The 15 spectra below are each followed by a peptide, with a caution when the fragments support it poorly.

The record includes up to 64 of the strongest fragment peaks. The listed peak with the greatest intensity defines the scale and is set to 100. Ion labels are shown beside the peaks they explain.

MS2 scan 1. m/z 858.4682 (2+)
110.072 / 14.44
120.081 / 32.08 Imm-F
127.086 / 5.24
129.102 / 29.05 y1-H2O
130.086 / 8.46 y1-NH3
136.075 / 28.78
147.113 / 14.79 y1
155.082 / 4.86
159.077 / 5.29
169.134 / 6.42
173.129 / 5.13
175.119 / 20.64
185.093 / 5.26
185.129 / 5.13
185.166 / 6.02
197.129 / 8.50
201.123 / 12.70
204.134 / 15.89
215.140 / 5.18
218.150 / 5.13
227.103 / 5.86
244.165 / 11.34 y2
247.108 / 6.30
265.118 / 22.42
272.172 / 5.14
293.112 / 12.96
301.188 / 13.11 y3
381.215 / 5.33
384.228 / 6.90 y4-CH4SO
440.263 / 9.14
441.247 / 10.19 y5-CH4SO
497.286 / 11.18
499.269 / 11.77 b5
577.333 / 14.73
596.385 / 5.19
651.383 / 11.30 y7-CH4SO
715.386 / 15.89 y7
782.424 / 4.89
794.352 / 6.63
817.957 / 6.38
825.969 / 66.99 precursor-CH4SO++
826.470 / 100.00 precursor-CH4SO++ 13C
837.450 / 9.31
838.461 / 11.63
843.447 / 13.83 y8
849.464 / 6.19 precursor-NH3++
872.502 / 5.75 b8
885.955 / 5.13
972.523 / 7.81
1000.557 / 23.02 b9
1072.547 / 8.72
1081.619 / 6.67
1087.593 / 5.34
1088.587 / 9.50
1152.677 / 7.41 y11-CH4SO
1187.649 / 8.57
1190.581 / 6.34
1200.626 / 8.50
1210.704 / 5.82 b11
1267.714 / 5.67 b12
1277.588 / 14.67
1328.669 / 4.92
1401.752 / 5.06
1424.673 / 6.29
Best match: AGRVDFILQPLGM(ox)GPK as its M+1 isotope
Conf.: 99%
PTMs: oxidation on M13
Backbone bonds with an ion: 8 of 15

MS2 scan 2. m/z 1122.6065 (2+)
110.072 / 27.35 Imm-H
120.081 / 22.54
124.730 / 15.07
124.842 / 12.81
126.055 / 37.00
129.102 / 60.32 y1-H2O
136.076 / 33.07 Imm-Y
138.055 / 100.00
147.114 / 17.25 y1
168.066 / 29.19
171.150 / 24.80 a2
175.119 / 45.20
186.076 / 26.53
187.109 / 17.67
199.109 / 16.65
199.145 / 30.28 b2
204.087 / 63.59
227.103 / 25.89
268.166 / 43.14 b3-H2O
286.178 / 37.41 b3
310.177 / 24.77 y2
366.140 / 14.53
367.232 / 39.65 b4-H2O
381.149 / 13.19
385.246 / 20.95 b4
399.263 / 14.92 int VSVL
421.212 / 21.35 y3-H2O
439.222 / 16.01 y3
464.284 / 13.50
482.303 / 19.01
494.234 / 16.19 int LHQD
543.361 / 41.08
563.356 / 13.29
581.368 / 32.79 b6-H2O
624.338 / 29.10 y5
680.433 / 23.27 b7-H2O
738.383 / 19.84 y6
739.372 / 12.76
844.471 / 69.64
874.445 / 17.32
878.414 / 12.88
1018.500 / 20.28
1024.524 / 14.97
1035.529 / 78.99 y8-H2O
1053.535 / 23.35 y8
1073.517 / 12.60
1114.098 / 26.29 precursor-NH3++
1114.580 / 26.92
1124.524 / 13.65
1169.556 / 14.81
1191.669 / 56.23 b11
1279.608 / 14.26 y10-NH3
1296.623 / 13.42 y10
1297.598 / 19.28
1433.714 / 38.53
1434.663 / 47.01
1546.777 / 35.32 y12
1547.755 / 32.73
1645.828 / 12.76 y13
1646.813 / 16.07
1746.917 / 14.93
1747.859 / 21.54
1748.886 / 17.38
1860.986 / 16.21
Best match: VVSVLTVLHQDW(ox)LNGKEYK
Conf.: 75%

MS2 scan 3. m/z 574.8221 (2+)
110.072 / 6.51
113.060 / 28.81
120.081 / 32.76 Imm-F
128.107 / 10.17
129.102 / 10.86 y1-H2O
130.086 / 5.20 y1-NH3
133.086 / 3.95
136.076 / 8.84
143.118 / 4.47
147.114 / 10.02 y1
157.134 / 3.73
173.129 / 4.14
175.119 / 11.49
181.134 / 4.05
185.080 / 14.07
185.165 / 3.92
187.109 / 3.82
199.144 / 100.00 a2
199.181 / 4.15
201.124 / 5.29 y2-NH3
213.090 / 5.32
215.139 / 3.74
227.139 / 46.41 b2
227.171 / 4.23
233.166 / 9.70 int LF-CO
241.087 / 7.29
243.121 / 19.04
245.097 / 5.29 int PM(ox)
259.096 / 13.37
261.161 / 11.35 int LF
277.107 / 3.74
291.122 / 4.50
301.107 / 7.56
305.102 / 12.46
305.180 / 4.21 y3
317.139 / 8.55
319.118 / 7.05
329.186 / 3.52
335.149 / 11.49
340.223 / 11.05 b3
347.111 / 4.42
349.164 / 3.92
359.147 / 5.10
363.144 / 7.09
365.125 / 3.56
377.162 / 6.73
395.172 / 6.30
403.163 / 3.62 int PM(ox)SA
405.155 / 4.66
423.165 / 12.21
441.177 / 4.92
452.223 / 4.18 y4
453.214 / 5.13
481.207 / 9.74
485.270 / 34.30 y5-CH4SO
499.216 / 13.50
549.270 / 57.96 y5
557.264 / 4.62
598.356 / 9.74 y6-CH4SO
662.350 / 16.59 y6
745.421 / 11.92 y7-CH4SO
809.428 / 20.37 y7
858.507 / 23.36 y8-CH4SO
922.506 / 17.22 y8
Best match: (ac)-AILFLPM(ox)SAK
Conf.: 80%

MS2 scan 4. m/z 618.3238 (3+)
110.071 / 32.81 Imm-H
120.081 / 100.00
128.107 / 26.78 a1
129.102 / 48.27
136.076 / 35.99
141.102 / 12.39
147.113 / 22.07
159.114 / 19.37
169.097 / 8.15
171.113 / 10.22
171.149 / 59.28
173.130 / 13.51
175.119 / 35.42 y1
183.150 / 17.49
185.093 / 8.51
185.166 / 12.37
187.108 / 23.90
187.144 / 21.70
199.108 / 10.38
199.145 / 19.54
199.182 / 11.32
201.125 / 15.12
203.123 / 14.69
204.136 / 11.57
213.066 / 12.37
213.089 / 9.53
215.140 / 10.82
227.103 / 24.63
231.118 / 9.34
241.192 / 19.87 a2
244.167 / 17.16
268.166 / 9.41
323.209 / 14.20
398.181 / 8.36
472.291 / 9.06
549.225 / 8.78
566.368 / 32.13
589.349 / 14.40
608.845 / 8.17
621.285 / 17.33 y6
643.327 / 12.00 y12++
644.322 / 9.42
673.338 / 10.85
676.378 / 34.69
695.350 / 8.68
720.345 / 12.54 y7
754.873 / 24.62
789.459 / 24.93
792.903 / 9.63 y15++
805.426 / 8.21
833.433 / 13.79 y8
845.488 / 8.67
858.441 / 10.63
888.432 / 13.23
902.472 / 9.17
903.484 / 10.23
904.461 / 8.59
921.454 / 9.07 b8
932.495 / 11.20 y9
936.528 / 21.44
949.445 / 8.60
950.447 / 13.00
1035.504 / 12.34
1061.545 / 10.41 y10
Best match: (ac)-LIEGLSHEVIVSAAC(cam)GR
Conf.: 75%

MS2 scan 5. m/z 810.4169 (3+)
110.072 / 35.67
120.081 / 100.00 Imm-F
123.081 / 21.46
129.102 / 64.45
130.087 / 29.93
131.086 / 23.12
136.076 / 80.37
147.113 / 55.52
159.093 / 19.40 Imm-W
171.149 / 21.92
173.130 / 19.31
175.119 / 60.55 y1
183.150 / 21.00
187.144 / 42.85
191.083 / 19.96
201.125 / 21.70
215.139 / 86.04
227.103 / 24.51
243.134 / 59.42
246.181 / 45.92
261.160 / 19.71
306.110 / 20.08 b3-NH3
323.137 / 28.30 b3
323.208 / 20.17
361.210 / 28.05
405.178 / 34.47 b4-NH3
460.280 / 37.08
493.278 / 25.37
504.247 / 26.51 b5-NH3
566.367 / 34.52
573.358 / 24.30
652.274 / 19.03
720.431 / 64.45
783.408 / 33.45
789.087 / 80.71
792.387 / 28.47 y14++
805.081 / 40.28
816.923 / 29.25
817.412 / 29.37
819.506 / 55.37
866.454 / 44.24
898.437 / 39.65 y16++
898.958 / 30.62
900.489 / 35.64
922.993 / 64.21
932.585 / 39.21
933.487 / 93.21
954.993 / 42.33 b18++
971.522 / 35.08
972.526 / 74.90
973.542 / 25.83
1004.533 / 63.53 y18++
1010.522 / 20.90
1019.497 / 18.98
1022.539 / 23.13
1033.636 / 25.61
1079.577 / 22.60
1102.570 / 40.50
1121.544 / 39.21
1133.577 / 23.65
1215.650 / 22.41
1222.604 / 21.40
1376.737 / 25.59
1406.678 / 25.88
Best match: KGDVVIVLTGWRP(ox)GSGFTNTMR + a sodium ion in place of a proton (+21.982 Da) (site open)
Conf.: 25%
Other contenders: KGDVVIVLTGWRPGSGFTNTM(ox)R plus a sodium ion in place of a proton (+21.982 Da), site not determined, probability 10%
The peaks do not settle the modification site.

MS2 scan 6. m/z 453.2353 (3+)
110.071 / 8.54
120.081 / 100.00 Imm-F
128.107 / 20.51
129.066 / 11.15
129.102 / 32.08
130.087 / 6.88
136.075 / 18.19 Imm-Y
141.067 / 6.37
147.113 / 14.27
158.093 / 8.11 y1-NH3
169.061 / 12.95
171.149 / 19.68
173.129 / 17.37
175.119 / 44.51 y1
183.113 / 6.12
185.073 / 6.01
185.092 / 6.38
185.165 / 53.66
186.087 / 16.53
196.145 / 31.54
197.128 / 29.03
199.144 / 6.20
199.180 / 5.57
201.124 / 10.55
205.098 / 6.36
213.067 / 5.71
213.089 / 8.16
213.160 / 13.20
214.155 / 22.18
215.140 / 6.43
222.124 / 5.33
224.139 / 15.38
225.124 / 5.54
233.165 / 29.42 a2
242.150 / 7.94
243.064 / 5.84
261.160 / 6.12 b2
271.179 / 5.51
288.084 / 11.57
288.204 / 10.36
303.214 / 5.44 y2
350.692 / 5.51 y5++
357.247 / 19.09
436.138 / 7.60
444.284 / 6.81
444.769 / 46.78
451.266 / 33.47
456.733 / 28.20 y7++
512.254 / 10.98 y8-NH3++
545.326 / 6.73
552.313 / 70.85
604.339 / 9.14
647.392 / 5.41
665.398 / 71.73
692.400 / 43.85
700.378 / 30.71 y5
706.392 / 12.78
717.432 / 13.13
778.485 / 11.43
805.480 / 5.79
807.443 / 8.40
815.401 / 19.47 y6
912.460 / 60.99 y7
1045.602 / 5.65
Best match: LFGQPDFSYKR
Conf.: 99%
PTMs: none
Backbone bonds with an ion: 6 of 10
Termini: one end was not made by the enzyme

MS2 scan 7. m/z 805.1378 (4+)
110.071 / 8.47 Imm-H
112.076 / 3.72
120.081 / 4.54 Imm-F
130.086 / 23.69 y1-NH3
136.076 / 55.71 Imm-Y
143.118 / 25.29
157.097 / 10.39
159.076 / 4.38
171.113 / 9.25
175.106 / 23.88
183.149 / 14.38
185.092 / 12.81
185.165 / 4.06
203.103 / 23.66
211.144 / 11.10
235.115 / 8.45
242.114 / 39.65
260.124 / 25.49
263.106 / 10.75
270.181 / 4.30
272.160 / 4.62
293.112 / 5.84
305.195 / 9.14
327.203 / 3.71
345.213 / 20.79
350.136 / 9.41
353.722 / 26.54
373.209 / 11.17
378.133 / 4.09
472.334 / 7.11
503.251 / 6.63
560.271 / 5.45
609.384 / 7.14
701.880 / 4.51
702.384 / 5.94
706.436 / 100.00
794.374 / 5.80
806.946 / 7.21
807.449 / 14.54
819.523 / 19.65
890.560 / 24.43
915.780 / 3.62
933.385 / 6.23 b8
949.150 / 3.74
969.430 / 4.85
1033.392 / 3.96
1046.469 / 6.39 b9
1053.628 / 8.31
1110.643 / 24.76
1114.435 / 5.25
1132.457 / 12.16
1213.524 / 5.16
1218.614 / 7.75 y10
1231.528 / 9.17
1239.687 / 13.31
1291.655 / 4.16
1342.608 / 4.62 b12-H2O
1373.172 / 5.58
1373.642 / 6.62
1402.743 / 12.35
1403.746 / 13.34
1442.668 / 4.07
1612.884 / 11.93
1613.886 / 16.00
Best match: ANDHQGFYLLNSIIEHM(ox)PPESVDQYRK
Conf.: 30%

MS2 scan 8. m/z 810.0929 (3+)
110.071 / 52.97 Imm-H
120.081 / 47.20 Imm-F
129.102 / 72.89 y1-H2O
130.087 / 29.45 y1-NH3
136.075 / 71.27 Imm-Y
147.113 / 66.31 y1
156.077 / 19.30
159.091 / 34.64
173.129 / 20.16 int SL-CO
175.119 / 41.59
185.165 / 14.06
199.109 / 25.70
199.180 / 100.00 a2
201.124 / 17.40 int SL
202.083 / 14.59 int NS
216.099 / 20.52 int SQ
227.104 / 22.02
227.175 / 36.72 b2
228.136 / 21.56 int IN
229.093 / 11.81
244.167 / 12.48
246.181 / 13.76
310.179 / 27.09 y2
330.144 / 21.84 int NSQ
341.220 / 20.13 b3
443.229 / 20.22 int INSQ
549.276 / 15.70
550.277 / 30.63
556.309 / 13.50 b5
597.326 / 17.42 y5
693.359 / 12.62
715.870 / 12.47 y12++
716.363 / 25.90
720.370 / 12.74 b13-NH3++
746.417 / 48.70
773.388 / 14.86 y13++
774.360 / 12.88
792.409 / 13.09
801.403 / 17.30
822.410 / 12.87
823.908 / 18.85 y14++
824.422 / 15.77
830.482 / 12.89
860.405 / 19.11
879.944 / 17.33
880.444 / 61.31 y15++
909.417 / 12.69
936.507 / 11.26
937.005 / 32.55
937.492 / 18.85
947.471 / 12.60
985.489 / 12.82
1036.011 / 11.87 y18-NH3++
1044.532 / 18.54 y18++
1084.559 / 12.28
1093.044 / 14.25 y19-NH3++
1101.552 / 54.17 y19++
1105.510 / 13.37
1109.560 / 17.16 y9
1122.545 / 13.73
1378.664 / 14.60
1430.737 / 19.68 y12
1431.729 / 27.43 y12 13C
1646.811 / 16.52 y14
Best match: IINSQILTN(deam)PSHHFIDSSLYK
Conf.: 90%
PTMs: deamidation on N9
Backbone bonds with an ion: 11 of 20

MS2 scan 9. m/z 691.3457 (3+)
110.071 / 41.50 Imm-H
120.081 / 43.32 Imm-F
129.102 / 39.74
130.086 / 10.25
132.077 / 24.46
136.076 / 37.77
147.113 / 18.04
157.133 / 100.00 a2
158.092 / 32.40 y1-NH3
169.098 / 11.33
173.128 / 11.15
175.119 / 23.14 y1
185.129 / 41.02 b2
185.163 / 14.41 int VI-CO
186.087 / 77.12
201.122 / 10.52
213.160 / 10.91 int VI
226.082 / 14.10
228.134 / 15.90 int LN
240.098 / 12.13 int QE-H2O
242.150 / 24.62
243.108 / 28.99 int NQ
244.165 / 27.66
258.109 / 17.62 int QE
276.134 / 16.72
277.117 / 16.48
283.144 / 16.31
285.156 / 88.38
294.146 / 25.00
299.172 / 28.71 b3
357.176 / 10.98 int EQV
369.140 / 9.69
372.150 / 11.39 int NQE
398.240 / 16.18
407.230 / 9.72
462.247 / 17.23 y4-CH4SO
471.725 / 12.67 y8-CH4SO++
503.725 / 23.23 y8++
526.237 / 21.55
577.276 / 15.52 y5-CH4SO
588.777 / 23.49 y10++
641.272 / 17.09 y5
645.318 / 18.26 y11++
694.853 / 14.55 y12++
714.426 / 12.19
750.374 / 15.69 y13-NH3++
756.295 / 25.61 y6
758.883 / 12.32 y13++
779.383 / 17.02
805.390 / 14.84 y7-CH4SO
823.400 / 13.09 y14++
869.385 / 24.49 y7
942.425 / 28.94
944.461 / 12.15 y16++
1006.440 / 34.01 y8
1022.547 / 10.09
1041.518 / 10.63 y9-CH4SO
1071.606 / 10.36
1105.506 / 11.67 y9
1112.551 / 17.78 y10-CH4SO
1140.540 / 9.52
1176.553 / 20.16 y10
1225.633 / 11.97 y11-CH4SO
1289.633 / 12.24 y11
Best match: ALNQEQVIAVHIDN(deam)GFM(ox)R
Conf.: 98%
PTMs: deamidation on N14 and oxidation on M17
Backbone bonds with an ion: 13 of 17

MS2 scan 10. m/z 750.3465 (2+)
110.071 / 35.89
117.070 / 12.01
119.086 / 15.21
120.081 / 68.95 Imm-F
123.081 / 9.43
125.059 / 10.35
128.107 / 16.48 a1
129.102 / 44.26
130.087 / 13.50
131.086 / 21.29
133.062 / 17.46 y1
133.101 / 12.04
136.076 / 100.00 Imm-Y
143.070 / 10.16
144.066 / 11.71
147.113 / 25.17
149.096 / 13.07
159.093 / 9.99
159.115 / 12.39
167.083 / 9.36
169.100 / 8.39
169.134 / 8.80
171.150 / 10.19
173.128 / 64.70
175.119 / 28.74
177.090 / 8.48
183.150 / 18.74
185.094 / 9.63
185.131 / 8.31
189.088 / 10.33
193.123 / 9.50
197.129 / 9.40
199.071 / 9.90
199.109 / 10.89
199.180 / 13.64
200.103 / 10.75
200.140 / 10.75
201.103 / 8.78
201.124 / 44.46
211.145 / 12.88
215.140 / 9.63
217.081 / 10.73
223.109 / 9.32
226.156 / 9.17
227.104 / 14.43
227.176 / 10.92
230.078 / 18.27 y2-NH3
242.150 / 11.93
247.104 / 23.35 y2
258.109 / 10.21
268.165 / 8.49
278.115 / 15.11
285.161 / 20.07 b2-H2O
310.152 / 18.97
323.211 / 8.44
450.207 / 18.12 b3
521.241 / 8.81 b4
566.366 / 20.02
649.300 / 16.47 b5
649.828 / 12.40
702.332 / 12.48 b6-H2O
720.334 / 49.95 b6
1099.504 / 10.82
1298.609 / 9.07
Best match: (ac)-LFM(ox)AQALQEYNN
Conf.: 85%
PTMs: acetylation on the N-terminus and oxidation on M3
Backbone bonds with an ion: 6 of 11

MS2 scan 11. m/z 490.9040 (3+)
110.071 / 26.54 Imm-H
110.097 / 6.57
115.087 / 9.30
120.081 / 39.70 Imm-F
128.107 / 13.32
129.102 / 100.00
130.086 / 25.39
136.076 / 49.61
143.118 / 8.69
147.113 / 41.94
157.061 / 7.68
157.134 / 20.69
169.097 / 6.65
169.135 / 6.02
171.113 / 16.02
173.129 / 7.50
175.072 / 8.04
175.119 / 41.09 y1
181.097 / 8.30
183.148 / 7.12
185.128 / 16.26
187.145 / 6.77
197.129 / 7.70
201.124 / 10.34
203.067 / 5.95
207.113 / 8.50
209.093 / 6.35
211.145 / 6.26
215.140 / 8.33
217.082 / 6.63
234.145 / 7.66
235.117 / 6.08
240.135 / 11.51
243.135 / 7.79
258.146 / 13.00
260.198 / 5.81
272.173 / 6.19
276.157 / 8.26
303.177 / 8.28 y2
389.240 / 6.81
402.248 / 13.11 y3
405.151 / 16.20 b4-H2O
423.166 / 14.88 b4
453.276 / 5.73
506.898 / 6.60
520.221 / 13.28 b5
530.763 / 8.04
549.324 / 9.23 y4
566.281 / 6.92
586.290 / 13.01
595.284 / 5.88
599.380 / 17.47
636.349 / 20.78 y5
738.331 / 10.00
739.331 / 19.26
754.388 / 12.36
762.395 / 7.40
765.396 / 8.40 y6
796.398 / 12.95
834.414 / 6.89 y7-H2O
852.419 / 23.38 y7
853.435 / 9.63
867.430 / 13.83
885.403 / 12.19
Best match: (ac)-AHGDPVSESFVQR
Conf.: 85%
PTMs: acetylation on the N-terminus
Backbone bonds with an ion: 9 of 12

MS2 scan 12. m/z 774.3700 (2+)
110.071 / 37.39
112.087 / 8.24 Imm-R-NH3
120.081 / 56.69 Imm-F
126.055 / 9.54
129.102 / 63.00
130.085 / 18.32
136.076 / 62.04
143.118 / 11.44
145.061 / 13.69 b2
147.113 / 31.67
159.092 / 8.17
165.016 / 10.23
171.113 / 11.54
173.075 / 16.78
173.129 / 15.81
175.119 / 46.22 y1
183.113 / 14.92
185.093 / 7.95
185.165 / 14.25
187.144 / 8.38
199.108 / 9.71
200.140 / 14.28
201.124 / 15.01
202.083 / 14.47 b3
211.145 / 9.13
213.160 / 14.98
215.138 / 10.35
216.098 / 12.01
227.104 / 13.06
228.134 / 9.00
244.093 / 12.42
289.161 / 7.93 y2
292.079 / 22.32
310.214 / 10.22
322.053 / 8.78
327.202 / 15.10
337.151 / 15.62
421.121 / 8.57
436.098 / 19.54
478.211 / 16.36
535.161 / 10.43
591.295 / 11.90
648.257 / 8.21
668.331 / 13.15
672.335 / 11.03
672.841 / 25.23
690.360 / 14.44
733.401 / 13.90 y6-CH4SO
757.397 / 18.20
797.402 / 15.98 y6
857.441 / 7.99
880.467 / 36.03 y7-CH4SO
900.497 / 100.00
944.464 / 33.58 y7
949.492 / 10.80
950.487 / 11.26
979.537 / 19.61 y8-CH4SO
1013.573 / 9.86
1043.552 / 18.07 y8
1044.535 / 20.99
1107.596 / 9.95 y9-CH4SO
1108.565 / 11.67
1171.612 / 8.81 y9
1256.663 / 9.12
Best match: SGGSSQVFFM(ox)TLNR as its M+1 isotope
Conf.: 99%
PTMs: oxidation on M10
Backbone bonds with an ion: 8 of 13

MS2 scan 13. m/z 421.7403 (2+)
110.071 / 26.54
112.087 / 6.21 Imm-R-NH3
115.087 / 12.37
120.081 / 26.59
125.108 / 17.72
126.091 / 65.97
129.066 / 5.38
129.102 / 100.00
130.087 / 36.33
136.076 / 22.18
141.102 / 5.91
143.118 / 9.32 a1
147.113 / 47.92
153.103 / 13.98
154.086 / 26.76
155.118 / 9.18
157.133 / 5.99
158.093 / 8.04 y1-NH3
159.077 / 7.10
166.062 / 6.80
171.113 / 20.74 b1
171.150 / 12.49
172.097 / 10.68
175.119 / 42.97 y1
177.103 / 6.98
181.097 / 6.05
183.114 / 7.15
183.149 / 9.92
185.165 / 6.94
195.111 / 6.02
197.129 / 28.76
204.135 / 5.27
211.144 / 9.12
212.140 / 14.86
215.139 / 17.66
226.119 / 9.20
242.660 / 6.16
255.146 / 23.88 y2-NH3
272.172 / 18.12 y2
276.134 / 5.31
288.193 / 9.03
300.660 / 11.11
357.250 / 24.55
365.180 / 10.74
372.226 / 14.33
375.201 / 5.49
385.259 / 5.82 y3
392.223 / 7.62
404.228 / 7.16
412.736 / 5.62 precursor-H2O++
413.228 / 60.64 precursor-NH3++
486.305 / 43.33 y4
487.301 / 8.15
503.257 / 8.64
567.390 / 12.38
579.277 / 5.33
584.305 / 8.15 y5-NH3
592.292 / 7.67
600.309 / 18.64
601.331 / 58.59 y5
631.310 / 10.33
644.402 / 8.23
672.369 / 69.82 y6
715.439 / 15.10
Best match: (ac)-KADTLPR
Conf.: 90%
PTMs: acetylation on the N-terminus
Backbone bonds with an ion: 6 of 6

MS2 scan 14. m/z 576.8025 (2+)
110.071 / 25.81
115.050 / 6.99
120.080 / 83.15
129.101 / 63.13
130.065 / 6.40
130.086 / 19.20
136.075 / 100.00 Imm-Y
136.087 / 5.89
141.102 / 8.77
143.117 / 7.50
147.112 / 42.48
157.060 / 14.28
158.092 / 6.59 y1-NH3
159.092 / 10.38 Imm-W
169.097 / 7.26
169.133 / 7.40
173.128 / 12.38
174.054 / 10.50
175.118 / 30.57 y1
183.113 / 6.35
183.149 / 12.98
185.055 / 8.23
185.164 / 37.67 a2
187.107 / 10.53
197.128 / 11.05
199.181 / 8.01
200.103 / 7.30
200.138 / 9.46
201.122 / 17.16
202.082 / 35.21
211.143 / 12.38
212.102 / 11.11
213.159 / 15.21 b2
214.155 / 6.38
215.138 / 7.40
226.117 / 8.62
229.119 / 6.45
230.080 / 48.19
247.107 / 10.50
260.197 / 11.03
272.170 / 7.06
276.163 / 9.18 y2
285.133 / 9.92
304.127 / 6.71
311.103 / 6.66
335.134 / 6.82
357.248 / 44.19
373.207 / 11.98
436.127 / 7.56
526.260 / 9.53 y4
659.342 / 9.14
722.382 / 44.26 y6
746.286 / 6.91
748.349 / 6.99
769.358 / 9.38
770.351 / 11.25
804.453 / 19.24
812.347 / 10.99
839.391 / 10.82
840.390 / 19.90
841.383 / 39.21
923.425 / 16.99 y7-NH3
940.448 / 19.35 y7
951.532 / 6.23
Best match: IVW(diox)PVSYTR
Conf.: 90%
PTMs: dioxidation on W3
Backbone bonds with an ion: 5 of 8

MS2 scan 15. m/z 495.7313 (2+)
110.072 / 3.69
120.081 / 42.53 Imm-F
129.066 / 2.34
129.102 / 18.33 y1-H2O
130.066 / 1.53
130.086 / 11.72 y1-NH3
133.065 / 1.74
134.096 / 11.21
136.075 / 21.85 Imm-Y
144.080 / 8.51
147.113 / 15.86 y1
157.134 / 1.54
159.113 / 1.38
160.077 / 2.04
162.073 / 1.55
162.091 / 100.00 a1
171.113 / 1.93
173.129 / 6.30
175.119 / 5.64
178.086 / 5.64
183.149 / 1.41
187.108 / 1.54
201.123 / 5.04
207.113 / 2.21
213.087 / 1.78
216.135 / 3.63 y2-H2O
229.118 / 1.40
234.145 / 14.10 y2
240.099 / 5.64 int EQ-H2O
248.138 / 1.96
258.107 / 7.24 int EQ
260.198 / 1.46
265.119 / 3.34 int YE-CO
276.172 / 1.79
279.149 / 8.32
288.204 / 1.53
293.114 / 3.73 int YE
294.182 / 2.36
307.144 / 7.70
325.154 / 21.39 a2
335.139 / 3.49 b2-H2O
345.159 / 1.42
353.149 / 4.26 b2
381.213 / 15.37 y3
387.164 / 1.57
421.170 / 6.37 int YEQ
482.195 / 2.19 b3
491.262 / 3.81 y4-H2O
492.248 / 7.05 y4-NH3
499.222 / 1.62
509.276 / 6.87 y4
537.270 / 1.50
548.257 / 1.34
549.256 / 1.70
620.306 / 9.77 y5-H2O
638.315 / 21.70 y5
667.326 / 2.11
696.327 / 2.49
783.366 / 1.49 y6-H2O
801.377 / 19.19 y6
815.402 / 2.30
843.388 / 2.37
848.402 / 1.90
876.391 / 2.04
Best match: (ac)-FYEQFSK
Conf.: 85%
PTMs: acetylation on the N-terminus
Backbone bonds with an ion: 6 of 6

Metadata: Sample from Homo sapiens. The sample: material: integrin adhesion complexes from keratinocytes; time: 72 h culture; extract: DTBP-crosslinked integrin adhesion complex isolation, in-gel trypsin digestion. Digest: trypsin. Instrument for these spectra: Q Exactive HF.